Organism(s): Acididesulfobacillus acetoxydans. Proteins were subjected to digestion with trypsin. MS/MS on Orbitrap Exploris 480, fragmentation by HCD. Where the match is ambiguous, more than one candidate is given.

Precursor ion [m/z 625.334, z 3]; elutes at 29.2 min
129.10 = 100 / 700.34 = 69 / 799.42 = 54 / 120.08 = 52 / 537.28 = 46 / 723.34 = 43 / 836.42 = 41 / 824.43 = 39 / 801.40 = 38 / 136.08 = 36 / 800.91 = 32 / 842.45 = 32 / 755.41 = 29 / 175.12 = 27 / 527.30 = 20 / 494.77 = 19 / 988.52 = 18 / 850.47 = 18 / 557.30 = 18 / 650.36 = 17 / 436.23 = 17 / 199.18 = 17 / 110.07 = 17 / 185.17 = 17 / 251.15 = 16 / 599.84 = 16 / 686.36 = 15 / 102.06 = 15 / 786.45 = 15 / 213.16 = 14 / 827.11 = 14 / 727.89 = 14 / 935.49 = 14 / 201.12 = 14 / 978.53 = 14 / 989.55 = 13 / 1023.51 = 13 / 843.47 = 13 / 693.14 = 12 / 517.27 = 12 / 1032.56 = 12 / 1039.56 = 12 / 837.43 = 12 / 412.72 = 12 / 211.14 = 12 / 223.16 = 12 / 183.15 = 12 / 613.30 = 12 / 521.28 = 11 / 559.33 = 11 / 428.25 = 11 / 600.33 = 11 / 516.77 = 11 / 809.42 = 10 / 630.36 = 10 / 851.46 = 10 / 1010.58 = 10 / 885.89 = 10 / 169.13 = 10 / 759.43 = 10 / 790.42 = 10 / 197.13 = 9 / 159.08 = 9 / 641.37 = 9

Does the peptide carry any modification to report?
The answer is no.

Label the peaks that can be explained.
y4 at 521.28, y6 +SD at 723.34, y7 +L at 836.42, y8 +V at 935.49, y9 +P at 1032.56, y9^2+ at 516.77, b2 +HL at 251.15, b4 +YL at 527.30, b6 +LD at 755.41, b7 +S at 842.45, y1-18 at 129.10, b7-18 at 824.43, b7-18^2+ at 412.72, a2 at 223.16, imm H at 110.07, imm Y at 136.08, y9^2+ iso1 at 517.27

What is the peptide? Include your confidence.
HLYLLDSPVLSDMDKK (confidence 0.99)
Probably co-isolated: KGIKFQNGDPLTADDVVYTFNR [z=4] - y1 at 175.12, y3 at 436.23, y4 at 537.28, y5 at 700.34, y6 at 799.42, b9 at 988.52